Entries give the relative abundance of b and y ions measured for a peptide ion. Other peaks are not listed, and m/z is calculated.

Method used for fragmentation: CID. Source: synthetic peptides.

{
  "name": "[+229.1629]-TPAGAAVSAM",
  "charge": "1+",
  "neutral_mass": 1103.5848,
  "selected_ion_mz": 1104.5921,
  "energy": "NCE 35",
  "mz_values": [331.2179,499.3078,556.3292,627.3663,698.4034,774.3815,797.4719,884.5039,955.5410],
  "intensity_values": [70,80,100,310,660,540,1000,560,520],
  "ion": ["b1","b3","b4","b5","b6","y9","b7","b8","b9"]
}

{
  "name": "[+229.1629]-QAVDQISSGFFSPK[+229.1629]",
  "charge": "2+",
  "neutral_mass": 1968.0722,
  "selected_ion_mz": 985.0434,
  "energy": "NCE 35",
  "mz_values": [358.2288,376.2757,429.2659,473.3285,528.3343,560.3605,643.3613,707.4290,770.9141,771.4199,854.4974,884.5039,911.5188,971.5359,998.5508,1058.5680,1085.5829,1115.5895,1198.6670,1262.6578,1326.7255,1409.7262,1441.7524,1496.7583,1540.8209,1593.8110,1611.8580],
  "intensity_values": [170,160,210,710,190,270,1000,200,20,400,90,420,210,90,150,80,570,90,150,220,560,270,230,350,90,30,160],
  "ion": ["b1","y1","b2","y2","b3","y3","b4","y4","y12++","b5","y5","b6","y6","b7","y7","b8","y8","b9","y9","b10","y10","b11","y11","b12","y12","b13","y13"]
}

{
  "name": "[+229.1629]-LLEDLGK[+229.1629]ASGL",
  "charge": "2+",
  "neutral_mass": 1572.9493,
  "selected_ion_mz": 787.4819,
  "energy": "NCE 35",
  "mz_values": [343.2543,456.3383,559.8163,585.3809,614.3893,616.3584,649.9078,693.4238,700.4079,704.4504,721.9346,761.4719,813.4919,870.5134,874.5559,989.5829,1118.6255,1231.7096],
  "intensity_values": [380,360,20,1000,120,40,120,120,310,30,280,70,30,30,220,70,60,170],
  "ion": ["b1","b2","y9++","b3","b7++","y10++","b8++","b9++","b4","y5","b10++","y6","b5","b6","y7","y8","y9","y10"]
}

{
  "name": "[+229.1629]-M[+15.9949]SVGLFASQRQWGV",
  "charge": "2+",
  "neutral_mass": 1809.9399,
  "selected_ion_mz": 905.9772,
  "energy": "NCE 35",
  "mz_values": [818.9270,847.4377,860.4373,1248.6484],
  "intensity_values": [1000,500,1000,1000],
  "ion": ["b12++","b13++","y7","y11"]
}

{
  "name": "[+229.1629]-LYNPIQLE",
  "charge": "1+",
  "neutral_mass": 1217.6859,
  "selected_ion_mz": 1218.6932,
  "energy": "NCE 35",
  "mz_values": [343.2543,506.3176,599.3399,620.3605,713.3828,717.4133,830.4974,876.4462,958.5559,1071.6400],
  "intensity_values": [20,140,60,560,20,150,390,10,1000,930],
  "ion": ["b1","b2","y5","b3","y6","b4","b5","y7","b6","b7"]
}

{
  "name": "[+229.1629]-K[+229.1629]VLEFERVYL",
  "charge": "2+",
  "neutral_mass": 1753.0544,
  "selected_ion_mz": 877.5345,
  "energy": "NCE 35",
  "mz_values": [295.1652,394.2336,534.7899,538.3494,550.3348,587.4281,602.8707,679.3774,680.9213,686.4965,730.4555,799.5806,811.9872,826.4457,928.6232,955.4883,1068.5724,1075.6915,1167.6409,1204.7341,1360.8353],
  "intensity_values": [20,10,20,40,330,320,200,60,1000,220,430,540,500,540,500,120,190,100,280,380,50],
  "ion": ["y2","y3","y8++","b5++","y4","b1","b6++","y5","b7++","b2","b8++","b3","b9++","y6","b4","y7","y8","b5","y9","b6","b7"]
}

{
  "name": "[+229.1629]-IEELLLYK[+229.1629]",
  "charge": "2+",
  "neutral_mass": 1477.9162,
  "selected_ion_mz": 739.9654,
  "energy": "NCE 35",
  "mz_values": [343.2543,376.2757,383.2572,439.7993,472.2969,504.3206,539.3391,568.8419,601.3395,652.4232,714.4235,765.5072,827.5076,878.5912,940.5917,1007.6339,1103.6550,1136.6764],
  "intensity_values": [260,940,20,20,400,30,960,50,670,800,740,600,1000,420,730,400,440,330],
  "ion": ["b1","y1","y4++","y5++","b2","y6++","y2","y7++","b3","y3","b4","y4","b5","y5","b6","y6","b7","y7"]
}

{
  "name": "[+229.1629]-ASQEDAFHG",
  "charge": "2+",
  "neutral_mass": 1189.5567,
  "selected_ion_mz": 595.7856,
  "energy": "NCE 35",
  "mz_values": [213.0982,301.2073,338.1403,360.1666,431.2037,516.2979,546.2307,558.2696,645.3405,675.2733,760.3675,831.4046,890.3639,978.4730],
  "intensity_values": [220,10,20,50,180,20,50,870,90,10,420,300,20,1000],
  "ion": ["y2","b1","y6++","y3","y4","b3","y5","b8++","b4","y6","b5","b6","y8","b7"]
}

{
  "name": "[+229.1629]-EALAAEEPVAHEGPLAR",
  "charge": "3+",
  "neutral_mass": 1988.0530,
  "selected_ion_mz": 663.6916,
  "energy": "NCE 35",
  "mz_values": [246.1561,359.2401,390.2116,425.7301,430.2499,456.2929,475.2643,513.3143,523.7907,543.3340,588.3120,614.3711,642.3569,652.8333,674.3589,685.4082,723.8704,738.8802,767.3910,779.4158,780.4125,814.4508,815.9174,850.4530,872.4594,907.9779,943.4934,949.5214,1046.5741,1139.6146,1175.6167,1210.6517],
  "intensity_values": [10,30,220,210,40,80,30,600,720,150,210,370,470,20,140,370,30,490,110,510,260,670,240,370,80,150,1000,120,310,70,30,110],
  "ion": ["y2","y3","y7++","y8++","b2","y4","y9++","y5","y10++","b3","y11++","b4","y6","y12++","b11++","b5","y14++","b12++","b13++","y7","y15++","b6","b14++","y8","b15++","b16++","b7","y9","y10","b9","y11","b10"]
}

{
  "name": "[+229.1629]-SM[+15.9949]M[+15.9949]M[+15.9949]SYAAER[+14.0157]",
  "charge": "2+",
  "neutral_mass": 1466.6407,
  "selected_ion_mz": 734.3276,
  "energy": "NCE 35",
  "mz_values": [317.2022,318.1772,389.2143,429.1947,460.2514,464.2376,502.7124,576.2301,611.2730,623.3148,710.3468,758.3084,845.3405,857.3822,1004.4176,1008.4038,1079.4409,1150.4780,1151.4530,1279.5206],
  "intensity_values": [250,30,120,80,140,180,40,150,200,230,350,110,90,170,120,230,250,250,720,1000],
  "ion": ["b1","y2","y3","y7++","y4","b2","y8++","y9++","b3","y5","y6","b4","b5","y7","y8","b6","b7","b8","y9","b9"]
}

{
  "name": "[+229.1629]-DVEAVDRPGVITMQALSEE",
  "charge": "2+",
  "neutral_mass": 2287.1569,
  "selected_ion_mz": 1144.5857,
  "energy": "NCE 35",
  "mz_values": [345.1971,444.2656,573.3082,634.3458,644.3453,676.3148,690.8879,715.8690,741.4117,743.4137,807.3553,858.4406,870.9612,906.4798,908.4030,963.0219,972.4908,1006.5378,1014.5417,1021.4871,1071.0591,1111.5945,1168.6160,1177.5769,1267.6843,1274.6296,1380.7684,1430.7308,1481.8162,1545.7577,1612.8566,1644.8262,1715.8633,1740.9152,1811.9523,1844.9059,1925.0364,1943.9742],
  "intensity_values": [120,80,270,20,190,20,50,30,70,170,130,960,920,710,10,1000,70,460,250,20,420,30,30,10,110,90,160,770,50,150,80,80,150,60,40,60,20,130],
  "ion": ["b1","b2","b3","b10++","b4","y6","b11++","y13++","b12++","b5","y7","b6","b14++","b15++","y8","b16++","y18++","b17++","b7","y9","b18++","b8","b9","y11","b10","y12","b11","y13","b12","y14","b13","y15","y16","b14","b15","y17","b16","y18"]
}

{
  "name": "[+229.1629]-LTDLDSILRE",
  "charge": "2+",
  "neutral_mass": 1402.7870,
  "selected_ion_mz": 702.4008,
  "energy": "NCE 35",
  "mz_values": [304.1616,343.2543,417.2456,444.3019,530.3297,531.2773,559.3289,617.3617,628.8742,672.4130,732.3887,787.4399,845.4727,874.4719,960.4996,987.5560,1061.5474,1100.6400],
  "intensity_values": [10,120,20,40,20,10,590,1000,390,110,40,830,510,110,60,100,130,60],
  "ion": ["y2","b1","y3","b2","y4","y9++","b3","y5","b9++","b4","y6","b5","y7","b6","y8","b7","y9","b8"]
}

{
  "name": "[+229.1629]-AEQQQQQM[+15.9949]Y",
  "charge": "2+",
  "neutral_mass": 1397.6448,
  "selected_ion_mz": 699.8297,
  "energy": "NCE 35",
  "mz_values": [329.1166,430.2499,457.1751,558.3085,585.2337,686.3671,713.2923,814.4257,841.3509,942.4843,969.4095,1070.5428],
  "intensity_values": [444,167,389,278,389,389,111,778,167,1000,111,889],
  "ion": ["y2","b2","y3","b3","y4","b4","y5","b5","y6","b6","y7","b7"]
}

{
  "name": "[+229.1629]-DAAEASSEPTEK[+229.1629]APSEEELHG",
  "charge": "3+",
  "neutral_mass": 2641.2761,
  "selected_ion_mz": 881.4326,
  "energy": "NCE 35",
  "mz_values": [326.1823,345.1971,416.2343,455.2249,487.2714,584.2675,616.3140,663.3486,687.3511,713.3101,727.8699,774.3831,778.3937,800.3421,826.9201,837.9330,861.4152,873.4515,897.3948,921.9779,934.9574,965.4939,968.4319,978.4734,990.4578,1013.9919,1030.0153,1078.5133,1094.5365,1114.0319,1149.5504,1159.0579,1188.5582,1215.5999,1317.6008,1325.6898,1652.8329,1674.8586,1745.8958],
  "intensity_values": [40,60,30,20,60,30,170,50,130,20,10,100,10,20,440,700,70,90,140,30,40,70,90,30,450,90,250,10,260,60,120,860,30,1000,70,30,30,10,30],
  "ion": ["y3","b1","b2","y4","b3","y5","b4","y10++","b5","y6","y11++","b6","y12++","y7","y13++","b12++","b7","b13++","y8","b14++","y15++","b15++","y9","y16++","b8","y17++","b16++","y18++","b17++","y19++","y20++","b18++","b10","b19++","b11","y10","y13","b12","b13"]
}